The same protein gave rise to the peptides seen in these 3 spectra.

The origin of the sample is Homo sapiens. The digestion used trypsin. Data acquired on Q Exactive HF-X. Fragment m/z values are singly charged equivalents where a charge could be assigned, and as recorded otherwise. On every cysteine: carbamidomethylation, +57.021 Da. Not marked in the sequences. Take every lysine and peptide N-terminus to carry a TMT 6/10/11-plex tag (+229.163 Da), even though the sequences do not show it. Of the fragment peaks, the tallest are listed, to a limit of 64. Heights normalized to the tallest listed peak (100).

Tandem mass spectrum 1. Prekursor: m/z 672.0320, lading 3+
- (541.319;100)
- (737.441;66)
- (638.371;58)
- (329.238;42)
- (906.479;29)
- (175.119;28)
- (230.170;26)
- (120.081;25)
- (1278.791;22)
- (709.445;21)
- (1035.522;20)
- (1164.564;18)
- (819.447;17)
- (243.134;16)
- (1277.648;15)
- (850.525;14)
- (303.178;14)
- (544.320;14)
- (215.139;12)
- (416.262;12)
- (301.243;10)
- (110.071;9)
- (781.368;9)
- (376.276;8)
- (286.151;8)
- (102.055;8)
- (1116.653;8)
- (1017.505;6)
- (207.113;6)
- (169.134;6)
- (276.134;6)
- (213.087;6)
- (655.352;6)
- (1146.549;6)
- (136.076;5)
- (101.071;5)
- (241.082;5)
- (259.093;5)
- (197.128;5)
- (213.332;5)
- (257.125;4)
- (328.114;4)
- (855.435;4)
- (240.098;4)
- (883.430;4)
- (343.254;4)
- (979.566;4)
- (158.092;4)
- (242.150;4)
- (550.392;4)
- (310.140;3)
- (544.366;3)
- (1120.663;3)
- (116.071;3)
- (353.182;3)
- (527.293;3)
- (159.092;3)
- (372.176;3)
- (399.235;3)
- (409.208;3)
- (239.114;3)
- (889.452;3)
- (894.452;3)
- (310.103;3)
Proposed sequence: VPDPVLEESFQQLQR
Match confidence: 99%
Assignments:
- (541.319;100) b3+
- (737.441;66) b5+
- (638.371;58) b4+
- (329.238;42) b1+
- (906.479;29) y7+
- (175.119;28) y1+
- (230.170;26) intact tag
- (120.081;25) immonium F
- (1278.791;22) ?
- (709.445;21) a5+
- (1035.522;20) y8+
- (1164.564;18) y9+
- (819.447;17) y6+
- (243.134;16) int. LE
- (1277.648;15) y10+
- (850.525;14) b6+
- (303.178;14) y2+
- (544.320;14) y4+
- (215.139;12) int. LE-CO
- (416.262;12) y3+
- (301.243;10) a1+
- (110.071;9) ?
- (781.368;9) ?
- (376.276;8) ?
- (286.151;8) y2-NH3+
- (102.055;8) immonium E
- (1116.653;8) ?
- (1017.505;6) y8-H2O+
- (207.113;6) ?
- (169.134;6) int. PV-CO
- (276.134;6) int. FQ
- (213.087;6) int. PD
- (655.352;6) y5-NH3+
- (1146.549;6) y9-H2O+
- (136.076;5) ?
- (101.071;5) immonium Q
- (241.082;5) int. EE-H2O
- (259.093;5) int. EE
- (197.128;5) int. PV
- (213.332;5) ?
- (257.125;4) int. QQ
- (328.114;4) ?
- (855.435;4) ?
- (240.098;4) ?
- (883.430;4) ?
- (343.254;4) ?
- (979.566;4) b7+
- (158.092;4) y1-NH3+
- (242.150;4) int. QL
- (550.392;4) ?
- (310.140;3) int. PDP
- (544.366;3) ?
- (1120.663;3) ?
- (116.071;3) ?
- (353.182;3) ?
- (527.293;3) y4-NH3+
- (159.092;3) ?
- (372.176;3) int. LEE
- (399.235;3) y3-NH3+
- (409.208;3) int. PDPV
- (239.114;3) ?
- (889.452;3) y7-NH3+
- (894.452;3) ?
- (310.103;3) ?

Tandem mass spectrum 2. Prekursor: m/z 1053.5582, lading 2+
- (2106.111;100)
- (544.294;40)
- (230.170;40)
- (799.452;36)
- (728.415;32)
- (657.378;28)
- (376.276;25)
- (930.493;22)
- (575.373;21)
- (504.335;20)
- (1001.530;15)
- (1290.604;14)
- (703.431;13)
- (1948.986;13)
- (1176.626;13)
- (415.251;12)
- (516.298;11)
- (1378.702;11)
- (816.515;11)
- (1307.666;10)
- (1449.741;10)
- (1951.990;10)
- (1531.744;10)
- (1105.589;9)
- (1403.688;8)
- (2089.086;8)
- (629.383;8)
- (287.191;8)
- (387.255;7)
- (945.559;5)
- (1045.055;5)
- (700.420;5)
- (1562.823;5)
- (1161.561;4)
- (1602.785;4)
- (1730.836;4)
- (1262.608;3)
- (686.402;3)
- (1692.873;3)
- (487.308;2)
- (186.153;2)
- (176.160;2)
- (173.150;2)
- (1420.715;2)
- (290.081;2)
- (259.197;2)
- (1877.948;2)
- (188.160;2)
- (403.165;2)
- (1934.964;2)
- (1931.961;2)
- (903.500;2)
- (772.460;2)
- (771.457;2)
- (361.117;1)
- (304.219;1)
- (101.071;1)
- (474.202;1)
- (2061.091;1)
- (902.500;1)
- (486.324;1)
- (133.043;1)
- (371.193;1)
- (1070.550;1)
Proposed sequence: GQELAAMACELQAQK
Match confidence: 99%
Assignments:
- (2106.111;100) parent+
- (544.294;40) b3+
- (230.170;40) intact tag
- (799.452;36) b6+
- (728.415;32) b5+
- (657.378;28) b4+
- (376.276;25) y1+
- (930.493;22) b7+
- (575.373;21) y3+
- (504.335;20) y2+
- (1001.530;15) b8+
- (1290.604;14) b10+
- (703.431;13) y4+
- (1948.986;13) ?
- (1176.626;13) y8+
- (415.251;12) b2+
- (516.298;11) a3+
- (1378.702;11) y10+
- (816.515;11) y5+
- (1307.666;10) y9+
- (1449.741;10) y11+
- (1951.990;10) ?
- (1531.744;10) b12+
- (1105.589;9) y7+
- (1403.688;8) b11+
- (2089.086;8) ?
- (629.383;8) a4+
- (287.191;8) b1+
- (387.255;7) a2+
- (945.559;5) y6+
- (1045.055;5) parent-NH3++
- (700.420;5) a5+
- (1562.823;5) y12+
- (1161.561;4) b9+
- (1602.785;4) b13+
- (1730.836;4) b14+
- (1262.608;3) a10+
- (686.402;3) y4-NH3+
- (1692.873;3) ?
- (487.308;2) y2-NH3+
- (186.153;2) ?
- (176.160;2) ?
- (173.150;2) ?
- (1420.715;2) ?
- (290.081;2) int. CE
- (259.197;2) a1+
- (1877.948;2) ?
- (188.160;2) ?
- (403.165;2) int. CEL
- (1934.964;2) ?
- (1931.961;2) ?
- (903.500;2) ?
- (772.460;2) ?
- (771.457;2) a6+
- (361.117;1) int. ACE
- (304.219;1) ?
- (101.071;1) immonium Q
- (474.202;1) int. ACEL
- (2061.091;1) ?
- (902.500;1) a7+
- (486.324;1) y2-H2O+
- (133.043;1) immonium C(cam)
- (371.193;1) int. QEL
- (1070.550;1) ?

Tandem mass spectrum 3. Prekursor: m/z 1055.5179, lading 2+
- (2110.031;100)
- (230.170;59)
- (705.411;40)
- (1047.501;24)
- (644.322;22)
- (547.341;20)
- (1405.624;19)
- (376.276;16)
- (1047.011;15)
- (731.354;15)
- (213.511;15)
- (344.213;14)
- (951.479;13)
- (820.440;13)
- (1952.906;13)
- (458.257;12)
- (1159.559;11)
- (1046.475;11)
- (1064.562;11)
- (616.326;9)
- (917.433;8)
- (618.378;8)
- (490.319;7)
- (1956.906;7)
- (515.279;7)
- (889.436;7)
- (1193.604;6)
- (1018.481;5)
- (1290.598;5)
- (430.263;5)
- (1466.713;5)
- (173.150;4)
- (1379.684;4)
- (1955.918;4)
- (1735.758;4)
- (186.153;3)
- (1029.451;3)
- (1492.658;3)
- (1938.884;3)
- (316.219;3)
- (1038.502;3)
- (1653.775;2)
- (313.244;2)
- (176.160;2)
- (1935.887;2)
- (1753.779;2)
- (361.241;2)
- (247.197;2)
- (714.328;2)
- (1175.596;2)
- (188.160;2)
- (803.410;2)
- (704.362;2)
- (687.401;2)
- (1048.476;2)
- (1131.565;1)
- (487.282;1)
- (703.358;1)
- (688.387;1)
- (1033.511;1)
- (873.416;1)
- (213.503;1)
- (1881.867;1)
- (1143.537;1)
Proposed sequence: NNGESWELMDSAGNK
Match confidence: 99%
Assignments:
- (2110.031;100) parent+
- (230.170;59) intact tag
- (705.411;40) y5+
- (1047.501;24) ?
- (644.322;22) b4+
- (547.341;20) y3+
- (1405.624;19) b10+
- (376.276;16) y1+
- (1047.011;15) parent-NH3++
- (731.354;15) b5+
- (213.511;15) ?
- (344.213;14) b1+
- (951.479;13) y7+
- (820.440;13) y6+
- (1952.906;13) ?
- (458.257;12) b2+
- (1159.559;11) b8+
- (1046.475;11) b7+
- (1064.562;11) y8+
- (616.326;9) a4+
- (917.433;8) b6+
- (618.378;8) y4+
- (490.319;7) y2+
- (1956.906;7) ?
- (515.279;7) b3+
- (889.436;7) a6+
- (1193.604;6) y9+
- (1018.481;5) a7+
- (1290.598;5) b9+
- (430.263;5) a2+
- (1466.713;5) y11+
- (173.150;4) ?
- (1379.684;4) y10+
- (1955.918;4) ?
- (1735.758;4) ?
- (186.153;3) ?
- (1029.451;3) b7-NH3+
- (1492.658;3) b11+
- (1938.884;3) ?
- (316.219;3) a1+
- (1038.502;3) ?
- (1653.775;2) ?
- (313.244;2) ?
- (176.160;2) ?
- (1935.887;2) ?
- (1753.779;2) ?
- (361.241;2) ?
- (247.197;2) ?
- (714.328;2) b5-NH3+
- (1175.596;2) y9-H2O+
- (188.160;2) ?
- (803.410;2) y6-NH3+
- (704.362;2) ?
- (687.401;2) y5-H2O+
- (1048.476;2) ?
- (1131.565;1) a8+
- (487.282;1) a3+
- (703.358;1) a5+
- (688.387;1) y5-NH3+
- (1033.511;1) ?
- (873.416;1) ?
- (213.503;1) ?
- (1881.867;1) ?
- (1143.537;1) ?

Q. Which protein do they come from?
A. Periplakin (PPL, O60437).